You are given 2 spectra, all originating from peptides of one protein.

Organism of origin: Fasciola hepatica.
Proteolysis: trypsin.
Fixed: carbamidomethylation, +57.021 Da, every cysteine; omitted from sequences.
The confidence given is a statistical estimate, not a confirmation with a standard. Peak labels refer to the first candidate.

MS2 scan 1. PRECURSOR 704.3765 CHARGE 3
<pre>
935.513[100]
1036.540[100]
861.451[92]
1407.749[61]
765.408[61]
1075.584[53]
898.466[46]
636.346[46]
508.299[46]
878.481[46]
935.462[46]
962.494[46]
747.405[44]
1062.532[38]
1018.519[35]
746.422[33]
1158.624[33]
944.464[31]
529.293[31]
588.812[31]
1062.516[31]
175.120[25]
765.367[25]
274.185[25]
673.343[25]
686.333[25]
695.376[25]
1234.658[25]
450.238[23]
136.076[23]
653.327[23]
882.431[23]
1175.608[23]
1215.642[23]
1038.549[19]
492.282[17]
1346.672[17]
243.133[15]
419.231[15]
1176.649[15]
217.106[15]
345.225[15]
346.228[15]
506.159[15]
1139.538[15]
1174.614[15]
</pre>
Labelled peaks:
- y1, 175.120
- y2, 274.185
- y3, 345.225
- y5, 636.346
- y7, 878.481
- y9, 1036.540
- b6, 746.422
- b7, 861.451
- b8, 962.494
- b9, 1075.584
- b10, 1176.649
- b10++, 588.812
- y9-H2O, 1018.519
- b9-H2O++, 529.293
- b10-H2O, 1158.624
- b11-H2O, 1215.642
- int. LE, 243.133
- immonium Y, 136.076
Putative IDs:
1. RLLEYADTLTGLEQYAVR | confident, 99%

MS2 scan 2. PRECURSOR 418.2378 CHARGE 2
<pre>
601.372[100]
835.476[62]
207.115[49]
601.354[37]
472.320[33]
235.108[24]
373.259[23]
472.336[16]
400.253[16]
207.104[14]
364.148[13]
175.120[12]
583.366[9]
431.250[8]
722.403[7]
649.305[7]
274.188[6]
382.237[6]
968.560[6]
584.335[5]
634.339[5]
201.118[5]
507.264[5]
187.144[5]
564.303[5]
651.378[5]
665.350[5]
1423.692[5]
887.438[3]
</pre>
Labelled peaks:
- y1, 175.120
- y2, 274.188
- y3, 373.259
- y4, 472.320
- y5, 601.372
- b2, 235.108
- b3, 364.148
- y5-H2O, 583.366
- y5-NH3, 584.335
- a2, 207.115
- precursor, 835.476
Putative IDs:
1. SFEVVVR | confident, 99%

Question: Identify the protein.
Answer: T-complex protein 1 subunit theta (D915_004022, A0A4E0RZX0).

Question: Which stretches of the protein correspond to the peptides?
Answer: RLLEYADTLTGLEQYAVR (410-427), SFEVVVR (432-438).

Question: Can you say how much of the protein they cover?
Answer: Out of 533 residues, 25; that is 5%.